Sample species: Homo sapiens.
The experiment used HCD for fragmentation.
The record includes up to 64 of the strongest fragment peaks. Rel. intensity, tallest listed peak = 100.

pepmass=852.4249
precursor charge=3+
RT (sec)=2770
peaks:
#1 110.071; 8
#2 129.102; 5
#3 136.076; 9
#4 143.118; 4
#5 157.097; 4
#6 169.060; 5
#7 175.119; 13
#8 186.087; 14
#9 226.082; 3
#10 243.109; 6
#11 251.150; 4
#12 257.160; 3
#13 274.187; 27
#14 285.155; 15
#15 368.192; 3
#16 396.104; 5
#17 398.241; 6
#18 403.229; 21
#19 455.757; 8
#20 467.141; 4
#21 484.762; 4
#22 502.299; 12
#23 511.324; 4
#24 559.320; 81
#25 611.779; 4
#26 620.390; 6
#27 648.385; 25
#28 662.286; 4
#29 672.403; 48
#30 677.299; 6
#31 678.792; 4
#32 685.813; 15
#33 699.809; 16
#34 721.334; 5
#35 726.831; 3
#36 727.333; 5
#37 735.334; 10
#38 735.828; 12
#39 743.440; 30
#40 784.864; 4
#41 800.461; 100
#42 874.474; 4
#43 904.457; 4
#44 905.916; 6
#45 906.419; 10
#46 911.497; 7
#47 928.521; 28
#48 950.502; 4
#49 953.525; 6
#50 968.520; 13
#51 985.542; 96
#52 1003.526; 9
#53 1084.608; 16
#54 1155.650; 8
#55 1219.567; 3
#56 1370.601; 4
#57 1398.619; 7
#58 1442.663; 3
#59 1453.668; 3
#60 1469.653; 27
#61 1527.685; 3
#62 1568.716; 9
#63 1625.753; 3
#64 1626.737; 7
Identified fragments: 175.12 is y1+; 274.19 is y2+; 403.23 is y3+; 502.30 is y4+; 559.32 is y5+; 672.40 is y6+; 743.44 is y7+; 800.46 is y8+; 928.52 is y9+; 985.54 is y10+; 1084.61 is y11+; 1155.65 is y12+; 257.16 is y2-NH3+; 911.50 is y9-NH3+; 455.76 is y9-H2O++; 968.52 is y10-NH3+; 484.76 is y10-NH3++; 129.10 is internal-VG-CO; 157.10 is internal-VG; 186.09 is internal-GQ; 243.11 is internal-GQG; 251.15 is internal-LH; 285.16 is internal-VGQ; 110.07 is imm. H; 136.08 is imm. Y
Candidates, best first:
1. [Acetyl]-GQILHPEEC[Carbamidomethyl]MYAVGQGALGVEVR | 90%
Precursor error: +8.6 ppm
Matched intensity: 69%
Cleavages seen: 12 of 22
Protein: Porphobilinogen deaminase (HMBS, P08397)
Position in protein: 203-225
Taxon: Homo sapiens
Observed mass: 2554.253 Da